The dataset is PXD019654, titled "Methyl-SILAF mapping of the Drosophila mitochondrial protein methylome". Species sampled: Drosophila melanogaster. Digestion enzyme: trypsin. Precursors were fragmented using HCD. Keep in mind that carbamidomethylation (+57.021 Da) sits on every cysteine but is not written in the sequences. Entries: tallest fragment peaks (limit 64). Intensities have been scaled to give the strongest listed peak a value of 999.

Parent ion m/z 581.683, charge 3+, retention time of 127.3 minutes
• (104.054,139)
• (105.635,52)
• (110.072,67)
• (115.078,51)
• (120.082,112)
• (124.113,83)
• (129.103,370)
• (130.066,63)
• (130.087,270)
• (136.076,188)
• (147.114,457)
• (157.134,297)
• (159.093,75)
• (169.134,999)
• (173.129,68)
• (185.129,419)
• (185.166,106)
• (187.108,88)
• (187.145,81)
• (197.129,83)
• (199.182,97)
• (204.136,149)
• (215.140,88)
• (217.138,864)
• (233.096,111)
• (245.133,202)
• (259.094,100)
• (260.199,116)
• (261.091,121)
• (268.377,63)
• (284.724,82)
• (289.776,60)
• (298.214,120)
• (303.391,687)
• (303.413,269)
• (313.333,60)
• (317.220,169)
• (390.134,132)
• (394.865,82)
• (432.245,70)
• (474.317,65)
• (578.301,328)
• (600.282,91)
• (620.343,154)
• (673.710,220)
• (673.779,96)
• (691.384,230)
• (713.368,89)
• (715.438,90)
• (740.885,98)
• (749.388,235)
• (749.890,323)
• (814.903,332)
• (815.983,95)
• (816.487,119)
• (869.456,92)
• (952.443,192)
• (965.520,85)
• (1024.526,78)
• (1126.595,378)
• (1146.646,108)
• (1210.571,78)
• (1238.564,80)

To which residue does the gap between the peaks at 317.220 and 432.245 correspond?
The observed gap, 115.025, agrees with the residue mass of aspartate (D), 115.027.

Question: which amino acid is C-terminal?
K (lysine).

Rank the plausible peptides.
IALLSVSDKTGLLDLGK
Estimated confidence: 99%

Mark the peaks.
y1+ (147.114), y2+ (204.136), y3+ (317.220), y4+ (432.245), y7+ (715.438), y8+ (816.487), y11+ (1146.646), b2+ (185.129), b3+ (298.214), y1-H2O+ (129.103), y1-NH3+ (130.087), y2-NH3+ (187.108), a2+ (157.134)

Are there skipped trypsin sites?
1 altogether: after K9.

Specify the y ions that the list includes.
y1, y2, y3, y4, y7, y8 and y11.

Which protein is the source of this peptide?
Bifunctional purine biosynthesis protein ATIC (BEST:GH11240, Q9VC18), residues 6 to 22.